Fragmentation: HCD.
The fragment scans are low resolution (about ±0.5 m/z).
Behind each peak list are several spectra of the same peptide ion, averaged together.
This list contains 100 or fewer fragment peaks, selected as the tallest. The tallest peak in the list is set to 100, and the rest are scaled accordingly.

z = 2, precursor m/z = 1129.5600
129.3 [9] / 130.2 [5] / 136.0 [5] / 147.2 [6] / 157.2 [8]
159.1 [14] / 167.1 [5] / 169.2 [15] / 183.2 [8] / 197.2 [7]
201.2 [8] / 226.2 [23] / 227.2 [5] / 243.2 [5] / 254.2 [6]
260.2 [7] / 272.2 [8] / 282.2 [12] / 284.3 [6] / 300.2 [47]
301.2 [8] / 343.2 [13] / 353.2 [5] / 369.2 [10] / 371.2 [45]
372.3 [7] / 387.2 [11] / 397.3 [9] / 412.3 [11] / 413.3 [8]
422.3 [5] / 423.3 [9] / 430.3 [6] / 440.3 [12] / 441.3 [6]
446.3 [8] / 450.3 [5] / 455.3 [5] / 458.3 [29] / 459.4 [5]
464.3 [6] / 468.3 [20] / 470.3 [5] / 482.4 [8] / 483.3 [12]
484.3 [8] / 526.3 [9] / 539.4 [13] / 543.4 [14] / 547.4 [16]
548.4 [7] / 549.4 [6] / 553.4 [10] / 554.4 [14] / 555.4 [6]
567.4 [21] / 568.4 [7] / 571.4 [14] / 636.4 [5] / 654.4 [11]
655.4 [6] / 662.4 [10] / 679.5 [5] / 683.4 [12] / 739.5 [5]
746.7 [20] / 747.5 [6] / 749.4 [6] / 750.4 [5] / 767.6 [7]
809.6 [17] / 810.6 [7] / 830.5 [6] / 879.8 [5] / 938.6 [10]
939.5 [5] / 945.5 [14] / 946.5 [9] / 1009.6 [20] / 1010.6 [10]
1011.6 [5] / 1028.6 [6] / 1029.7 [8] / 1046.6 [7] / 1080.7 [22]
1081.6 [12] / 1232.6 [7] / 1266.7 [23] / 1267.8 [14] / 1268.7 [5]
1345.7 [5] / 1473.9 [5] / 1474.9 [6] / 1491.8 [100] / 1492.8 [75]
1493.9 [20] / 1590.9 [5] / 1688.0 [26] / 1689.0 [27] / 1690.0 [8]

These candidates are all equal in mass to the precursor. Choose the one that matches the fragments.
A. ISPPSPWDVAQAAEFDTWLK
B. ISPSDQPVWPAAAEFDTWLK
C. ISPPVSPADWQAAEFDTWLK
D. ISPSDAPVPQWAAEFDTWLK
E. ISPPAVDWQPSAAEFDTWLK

Answer: D
b and y ion matches: 14 for A, 14 for B, 12 for C, 19 for D and 11 for E.

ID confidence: 0.99
Marked peaks:
1491.8 → y12
1492.8 → y12 isotope
1689.0 → y14 isotope
1688.0 → y14
1266.7 → y10
1080.7 → y9
746.7 → y12++
1009.6 → y8
809.6 → y6
547.4 → y4
159.1 → imm(W)
543.4 → a6
571.4 → b6
1267.8 → y10 isotope
1081.6 → y9 isotope
483.3 → b5-NH3
553.4 → b6-H2O
1010.6 → y8 isotope
662.4 → y5
938.6 → y7
446.3 → y3
1029.7 → y18++
183.2 → b2-H2O
201.2 → b2
482.4 → b5-H2O
767.6 → b8
810.6 → y6 isotope
260.2 → y2
548.4 → y4 isotope
147.2 → y1
1474.9 → y12-NH3
749.4 → b8-H2O
939.5 → y7 isotope
739.5 → a8
1473.9 → y12-H2O
243.2 → y2-NH3
1590.9 → y13